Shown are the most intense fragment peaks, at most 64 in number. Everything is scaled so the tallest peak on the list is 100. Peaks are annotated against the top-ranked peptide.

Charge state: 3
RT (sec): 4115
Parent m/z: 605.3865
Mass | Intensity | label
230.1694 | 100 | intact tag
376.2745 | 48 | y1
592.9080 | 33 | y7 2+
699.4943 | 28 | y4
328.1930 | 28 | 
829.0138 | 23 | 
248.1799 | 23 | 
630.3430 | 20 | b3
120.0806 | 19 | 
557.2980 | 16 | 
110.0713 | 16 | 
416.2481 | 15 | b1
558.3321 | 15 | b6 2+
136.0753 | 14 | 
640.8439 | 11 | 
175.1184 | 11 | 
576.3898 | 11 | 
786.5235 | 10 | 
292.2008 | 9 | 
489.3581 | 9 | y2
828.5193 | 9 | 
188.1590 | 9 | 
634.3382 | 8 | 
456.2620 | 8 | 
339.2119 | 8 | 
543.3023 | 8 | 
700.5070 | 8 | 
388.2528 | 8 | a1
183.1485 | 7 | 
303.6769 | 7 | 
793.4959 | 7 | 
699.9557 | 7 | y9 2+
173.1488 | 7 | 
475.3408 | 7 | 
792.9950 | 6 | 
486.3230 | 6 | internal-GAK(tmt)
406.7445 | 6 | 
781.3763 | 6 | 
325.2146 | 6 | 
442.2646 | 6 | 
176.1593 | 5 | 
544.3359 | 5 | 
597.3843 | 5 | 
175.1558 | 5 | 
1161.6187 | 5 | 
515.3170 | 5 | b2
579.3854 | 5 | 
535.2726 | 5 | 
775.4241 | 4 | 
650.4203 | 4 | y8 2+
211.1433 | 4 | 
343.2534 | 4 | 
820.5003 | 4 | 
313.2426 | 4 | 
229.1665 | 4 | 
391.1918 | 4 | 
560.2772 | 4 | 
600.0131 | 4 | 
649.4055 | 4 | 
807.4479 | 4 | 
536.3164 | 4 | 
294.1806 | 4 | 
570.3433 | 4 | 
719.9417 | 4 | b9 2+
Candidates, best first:
#1 (tmt)-WVDGAK(tmt)PLLK(tmt) (confidence 0.99)
Modified residues: a TMT 6/10/11-plex tag on the N-terminus, a TMT 6/10/11-plex tag on K6 and a TMT 6/10/11-plex tag on K10 | Formula: C78[13C]12H147N16[15N]3O19 | Precursor mass error: -3.2 ppm | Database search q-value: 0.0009 | From protein: Dedicator of cytokinesis protein 11 (Dock11, A2AF47) | Protein positions: 803-812 | Protein's organism: Mus musculus | Measured neutral mass: 1813.138 Da | Order taken from the database: G4-K6, P7-L8

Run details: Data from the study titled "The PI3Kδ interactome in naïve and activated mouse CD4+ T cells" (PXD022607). The sample originates from Mus musculus. Conditions of this sample: material: CD4+ T cell blasts; extract: streptavidin affinity purification; mixed: p110δ-AviTag vs control pull-down, unstimulated vs TCR-stimulated. For digestion, trypsin was used. Spectra were acquired by HCD fragmentation; the instrument was Q Exactive Plus.